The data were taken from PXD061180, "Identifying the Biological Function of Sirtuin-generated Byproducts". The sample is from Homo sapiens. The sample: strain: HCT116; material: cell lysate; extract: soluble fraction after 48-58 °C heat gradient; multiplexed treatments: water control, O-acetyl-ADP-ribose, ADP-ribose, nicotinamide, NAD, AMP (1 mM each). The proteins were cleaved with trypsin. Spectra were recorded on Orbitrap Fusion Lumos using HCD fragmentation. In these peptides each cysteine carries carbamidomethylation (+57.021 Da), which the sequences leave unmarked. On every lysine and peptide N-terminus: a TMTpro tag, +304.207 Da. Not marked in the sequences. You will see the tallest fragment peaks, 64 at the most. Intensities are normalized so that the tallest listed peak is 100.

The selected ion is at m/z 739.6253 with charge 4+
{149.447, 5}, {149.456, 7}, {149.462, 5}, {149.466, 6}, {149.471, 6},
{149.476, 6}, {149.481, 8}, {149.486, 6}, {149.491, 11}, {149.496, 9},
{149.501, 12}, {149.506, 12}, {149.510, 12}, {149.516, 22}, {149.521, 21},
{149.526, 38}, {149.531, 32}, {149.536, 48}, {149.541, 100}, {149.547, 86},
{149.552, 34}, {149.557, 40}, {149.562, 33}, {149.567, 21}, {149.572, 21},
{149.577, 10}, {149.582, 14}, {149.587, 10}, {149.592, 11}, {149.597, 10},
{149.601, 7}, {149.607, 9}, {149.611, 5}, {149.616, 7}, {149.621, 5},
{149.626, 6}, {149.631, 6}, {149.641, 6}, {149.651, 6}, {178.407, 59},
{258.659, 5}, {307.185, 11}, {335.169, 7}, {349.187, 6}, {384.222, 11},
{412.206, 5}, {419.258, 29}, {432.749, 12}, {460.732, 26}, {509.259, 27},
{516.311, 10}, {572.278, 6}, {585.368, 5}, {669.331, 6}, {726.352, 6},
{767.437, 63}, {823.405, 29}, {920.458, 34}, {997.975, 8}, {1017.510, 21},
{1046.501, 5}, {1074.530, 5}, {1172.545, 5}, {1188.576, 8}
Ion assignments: 335.169 is y7^2+, 349.187 is int. GPPP, 412.206 is y9^2+, 419.258 is b2, 460.732 is y10^2+, 509.259 is y11^2+, 516.311 is b3, 572.278 is y6, 669.331 is y7, 726.352 is y8, 767.437 is b6, 823.405 is y9, 920.458 is y10, 997.975 is y26^2+, 1017.510 is y11, 1046.501 is y27^2+, 1074.530 is y12, 1188.576 is y14
Possible peptides:
1. GGPPPGPPPPAGGGGGAGGAGGGPPPGPPGAGDR	90%
Modified residues: only the fixed ones | Monoisotopic mass: 2954.4708 Da | Precursor mass error: +0.4 ppm | Explained intensity: 27% | Bonds covered: 13 of 33 | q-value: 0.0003 | Source protein: Far upstream element-binding protein 2 (KHSRP, Q92945) | Protein positions: 7-40 | Neutral mass: 2954.472 Da